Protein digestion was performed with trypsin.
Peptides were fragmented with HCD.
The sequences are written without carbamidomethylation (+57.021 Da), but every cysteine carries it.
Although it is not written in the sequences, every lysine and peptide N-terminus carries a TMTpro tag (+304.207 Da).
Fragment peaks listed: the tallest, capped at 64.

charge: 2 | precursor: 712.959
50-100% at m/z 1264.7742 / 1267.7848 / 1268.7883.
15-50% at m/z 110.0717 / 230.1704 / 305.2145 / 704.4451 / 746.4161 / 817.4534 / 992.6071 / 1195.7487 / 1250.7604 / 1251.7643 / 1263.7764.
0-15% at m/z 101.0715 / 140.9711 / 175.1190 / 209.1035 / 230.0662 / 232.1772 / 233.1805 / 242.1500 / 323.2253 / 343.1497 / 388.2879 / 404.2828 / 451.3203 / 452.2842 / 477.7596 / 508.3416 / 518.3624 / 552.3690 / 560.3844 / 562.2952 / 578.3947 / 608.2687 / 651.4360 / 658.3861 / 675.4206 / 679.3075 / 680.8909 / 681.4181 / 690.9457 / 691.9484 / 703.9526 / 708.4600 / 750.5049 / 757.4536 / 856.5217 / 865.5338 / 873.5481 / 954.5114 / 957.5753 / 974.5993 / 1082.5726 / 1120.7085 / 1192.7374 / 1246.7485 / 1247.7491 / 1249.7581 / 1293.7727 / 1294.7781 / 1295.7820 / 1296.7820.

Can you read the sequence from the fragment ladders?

Neutral mass 1423.903 Da (precursor m/z 712.959, 2+).

y fragments, read from the C-terminus, starting with one water and one proton (19.018):
y1 451.3203: +432.3025 = K(+304.21)
y2 552.3690: +101.0487 = T
y3 651.4360: +99.0670 = V
y4 750.5049: +99.0689 = V
y5 865.5338: +115.0289 = D
Delta mass, final y ion to intact peptide (MH+): 559.38 = tentatively R + V, after taking off the terminal +304.21, order unknown

b fragments, read from the N-terminus, starting with one proton (1.007):
b1 404.2828: +403.2755 = V with the terminal +304.21
b2 560.3844: +156.1016 = R
b? 873.5481: +313.1637 = residues left unassigned
b? 974.5993: +101.0512 = T
Last b ion to MH+ minus water: 432.30 = K(+304.21)

The peptide in the match is VRDVVTK, at 1423.901 Da by calculation.

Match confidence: 0.99
Fragment matches:
| m/z | ion |
|---|---|
| 305.21 | intact tag |
| 404.28 | b(1) |
| 451.32 | y(1) |
| 552.37 | y(2) |
| 560.38 | b(2) |
| 651.44 | y(3) |
| 658.39 | b(3)-NH3 |
| 703.95 | p-H2O++ |
| 704.45 | p-NH3++ |
| 750.50 | y(4) |
| 757.45 | b(4)-NH3 |
| 856.52 | b(5)-NH3 |
| 865.53 | y(5) |
| 873.55 | b(5) |
| 957.58 | b(6)-NH3 |
| 974.60 | b(6) |